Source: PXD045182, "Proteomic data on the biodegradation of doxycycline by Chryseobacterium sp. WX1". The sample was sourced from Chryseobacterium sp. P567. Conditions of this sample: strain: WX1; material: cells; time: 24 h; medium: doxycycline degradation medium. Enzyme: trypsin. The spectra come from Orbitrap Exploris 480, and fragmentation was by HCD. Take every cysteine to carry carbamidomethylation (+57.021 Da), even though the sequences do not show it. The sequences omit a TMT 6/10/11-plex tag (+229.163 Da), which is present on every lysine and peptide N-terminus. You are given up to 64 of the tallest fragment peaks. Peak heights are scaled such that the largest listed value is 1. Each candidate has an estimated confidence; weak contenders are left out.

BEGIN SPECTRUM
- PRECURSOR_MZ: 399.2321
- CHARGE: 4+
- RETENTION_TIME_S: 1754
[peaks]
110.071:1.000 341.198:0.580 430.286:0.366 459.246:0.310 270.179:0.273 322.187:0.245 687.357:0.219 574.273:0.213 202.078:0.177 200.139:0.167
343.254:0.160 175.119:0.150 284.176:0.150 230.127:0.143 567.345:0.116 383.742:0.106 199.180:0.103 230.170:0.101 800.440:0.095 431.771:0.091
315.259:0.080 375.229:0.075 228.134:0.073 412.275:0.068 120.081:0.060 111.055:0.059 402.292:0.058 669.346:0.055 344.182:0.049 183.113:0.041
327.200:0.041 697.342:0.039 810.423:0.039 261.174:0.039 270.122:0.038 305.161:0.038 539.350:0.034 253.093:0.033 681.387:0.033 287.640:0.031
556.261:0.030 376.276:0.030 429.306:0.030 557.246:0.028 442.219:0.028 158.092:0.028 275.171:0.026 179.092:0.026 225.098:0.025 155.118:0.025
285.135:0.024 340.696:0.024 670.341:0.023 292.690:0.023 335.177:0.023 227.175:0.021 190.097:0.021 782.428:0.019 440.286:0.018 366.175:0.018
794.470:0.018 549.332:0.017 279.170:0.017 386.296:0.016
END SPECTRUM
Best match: ISHNLIIDHFR
Conf.: firm, 99%
PTMs: only the fixed ones
Molecular formula: C70[13C]4H117N20[15N]O18
Precursor error: +0.2 ppm
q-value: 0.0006
What each peak is: immonium H = 110.071, b4(2+) = 341.198, b2 = 430.286, y3 = 459.246, y2 = 322.187, y5 = 687.357, y4 = 574.273, internal-NL-28 = 200.139, b1 = 343.254, y1 = 175.119, b3(2+) = 284.176, y3(2+) = 230.127, b3 = 567.345, internal-LI-28 = 199.180, whole tag = 230.170, y6 = 800.440, a1 = 315.259, internal-NL = 228.134, b2-18 = 412.275, immonium F = 120.081, a2 = 402.292, y5-18 = 669.346, y5(2+) = 344.182, y2-17 = 305.161, a3 = 539.350, internal-DH = 253.093, b4 = 681.387, y4(2+) = 287.640, y4-18 = 556.261, y4-17 = 557.246, y3-17 = 442.219, y1-17 = 158.092, b3-18(2+) = 275.171, internal-SH = 225.098, internal-HF = 285.135, y5-18(2+) = 335.177, internal-LI = 227.175, y6-18 = 782.428, internal-IDH = 366.175, b5 = 794.470, b3-18 = 549.332